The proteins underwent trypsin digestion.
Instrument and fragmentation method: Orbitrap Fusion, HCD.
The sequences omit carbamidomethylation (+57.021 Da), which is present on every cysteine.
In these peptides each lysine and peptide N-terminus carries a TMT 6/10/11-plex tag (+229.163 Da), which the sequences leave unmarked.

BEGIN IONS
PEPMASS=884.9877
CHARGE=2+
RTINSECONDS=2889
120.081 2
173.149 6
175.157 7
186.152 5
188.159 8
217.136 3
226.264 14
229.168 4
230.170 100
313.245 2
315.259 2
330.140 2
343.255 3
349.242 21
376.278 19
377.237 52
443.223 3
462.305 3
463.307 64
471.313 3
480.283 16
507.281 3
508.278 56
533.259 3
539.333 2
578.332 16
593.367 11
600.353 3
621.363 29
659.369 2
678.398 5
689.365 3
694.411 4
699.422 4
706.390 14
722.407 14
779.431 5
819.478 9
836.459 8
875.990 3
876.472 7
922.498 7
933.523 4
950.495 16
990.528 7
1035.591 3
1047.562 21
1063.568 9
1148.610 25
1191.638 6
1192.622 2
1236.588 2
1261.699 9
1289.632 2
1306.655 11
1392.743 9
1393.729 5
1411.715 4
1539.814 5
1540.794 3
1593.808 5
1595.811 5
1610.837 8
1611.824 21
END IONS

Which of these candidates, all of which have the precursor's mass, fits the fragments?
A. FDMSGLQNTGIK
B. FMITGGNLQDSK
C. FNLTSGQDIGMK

Answer: B
b and y ions matched in the spectrum: 3 for A, 21 for B and 3 for C.

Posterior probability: 0.99
Ions assigned:
Imm-F	120.081
cleaved tag	230.170
int TGGN	330.140
a1	349.242
y1	376.278
b1	377.237
y2	463.307
a2	480.283
b2	508.278
y3	578.332
a3	593.367
b3	621.363
y4-NH3	689.365
a4	694.411
y4	706.390
b4	722.407
b5	779.431
y5	819.478
b6	836.459
prec-H2O^2+	875.990
prec-NH3^2+	876.472
a7	922.498
y6	933.523
b7	950.495
y7	990.528
a8	1035.591
y8	1047.562
b8	1063.568
y9	1148.610
b9	1191.638
y10	1261.699
b10-NH3	1289.632
b10	1306.655
y11	1392.743